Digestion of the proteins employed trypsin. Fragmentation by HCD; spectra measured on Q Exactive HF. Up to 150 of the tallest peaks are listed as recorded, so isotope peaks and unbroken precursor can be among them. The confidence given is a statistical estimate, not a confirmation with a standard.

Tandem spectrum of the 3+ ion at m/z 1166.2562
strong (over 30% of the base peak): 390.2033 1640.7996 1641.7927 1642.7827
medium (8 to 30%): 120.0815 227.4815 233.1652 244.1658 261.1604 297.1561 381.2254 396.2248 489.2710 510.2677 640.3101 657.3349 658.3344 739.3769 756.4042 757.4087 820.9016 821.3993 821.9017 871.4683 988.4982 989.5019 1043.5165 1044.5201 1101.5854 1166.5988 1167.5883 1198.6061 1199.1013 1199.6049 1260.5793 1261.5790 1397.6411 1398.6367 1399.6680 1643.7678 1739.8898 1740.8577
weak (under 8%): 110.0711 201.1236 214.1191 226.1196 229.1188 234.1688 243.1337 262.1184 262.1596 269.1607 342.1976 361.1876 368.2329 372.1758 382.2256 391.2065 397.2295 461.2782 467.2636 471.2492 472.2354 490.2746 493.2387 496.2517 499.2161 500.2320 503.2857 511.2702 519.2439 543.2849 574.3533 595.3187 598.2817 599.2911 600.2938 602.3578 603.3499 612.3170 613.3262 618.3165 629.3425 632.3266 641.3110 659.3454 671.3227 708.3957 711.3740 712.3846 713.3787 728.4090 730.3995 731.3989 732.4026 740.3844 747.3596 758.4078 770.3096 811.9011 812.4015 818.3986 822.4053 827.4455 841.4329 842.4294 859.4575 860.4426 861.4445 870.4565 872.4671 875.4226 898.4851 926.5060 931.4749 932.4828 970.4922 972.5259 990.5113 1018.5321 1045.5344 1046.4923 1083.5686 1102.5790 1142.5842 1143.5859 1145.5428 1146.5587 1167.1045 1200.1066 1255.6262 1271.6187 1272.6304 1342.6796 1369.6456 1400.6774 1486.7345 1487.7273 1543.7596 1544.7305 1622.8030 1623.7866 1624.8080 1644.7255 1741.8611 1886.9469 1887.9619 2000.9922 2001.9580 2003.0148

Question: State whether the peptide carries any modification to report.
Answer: No reportable modification.

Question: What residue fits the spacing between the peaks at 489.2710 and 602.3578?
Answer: It works out to 113.0868, which fits leucine or isoleucine (L/I) (residue mass 113.0841).

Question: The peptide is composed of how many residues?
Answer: Peptide length = 34 residues.

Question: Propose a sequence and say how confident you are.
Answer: FIEVLEEAGLPAGAVNFVPGSGAEVGDYLVDHPK
Estimated confidence: near certain, 99%

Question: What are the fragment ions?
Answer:
y2: 244.17
y3: 381.23
y4: 496.25
y5: 595.32
y6: 708.40
y7: 871.47
y9: 1043.52
y10: 1142.58
y11: 1271.62
y12: 1342.68
y13: 1399.67
y14: 1486.73
y15: 1543.76
y16: 1640.80
y16 2+: 820.90
y17: 1739.89
y18: 1886.95
y19: 2000.99
y24 2+: 1198.61
b2: 261.16
b3: 390.20
b4: 489.27
b5: 602.36
b6: 731.40
b7: 860.44
b8: 931.47
b9: 988.50
b10: 1101.59
y16-H2O: 1622.80
y16-NH3: 1623.79
y16-H2O 2+: 811.90
b6-H2O: 713.38
b9-H2O: 970.49
b10-H2O: 1083.57
a2: 233.17
a4: 461.28
int EV-CO: 201.12
int VN: 214.12
int PAG: 226.12
int EV: 229.12
int IE: 243.13
int NF: 262.12
int PAGA: 297.16
int VNF: 361.19
int LEE: 372.18
int PAGAV: 396.22
int EVLE: 471.25
int PGSGAE: 499.22
int PAGAVN: 510.27
imm H: 110.07
imm F: 120.08
a2 isotope: 234.17
y3 isotope: 382.23
b3 isotope: 391.21
int PAGAV isotope: 397.23
b4 isotope: 490.27
int PAGAVN isotope: 511.27
b6 isotope: 732.40
y16-H2O 2+ isotope: 812.40
y16 2+ isotope: 821.40
y16 2+ 2nd isotope: 821.90
y16 2+ 3rd isotope: 822.41
b7 isotope: 861.44
y7 isotope: 872.47
b8 isotope: 932.48
b9 isotope: 989.50
b9 2nd isotope: 990.51
y9 isotope: 1044.52
y10 isotope: 1143.59
y24 2+ isotope: 1199.10
y24 2+ 2nd isotope: 1199.60
y24 2+ 3rd isotope: 1200.11
y11 isotope: 1272.63
y13 isotope: 1400.68
y14 isotope: 1487.73
y16 isotope: 1641.79
y16 2nd isotope: 1642.78
y18 isotope: 1887.96

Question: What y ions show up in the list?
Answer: y2, y3, y4, y5, y6, y7, y9, y10, y11, y12, y13, y14, y15, y16, y17, y18, y19 and y24.

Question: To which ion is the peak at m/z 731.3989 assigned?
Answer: For m/z 731.3989, the assignment is b6: the first 6 residues (FIEVLE), charge 1+.

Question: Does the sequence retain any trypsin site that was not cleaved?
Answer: Missed sites: 0.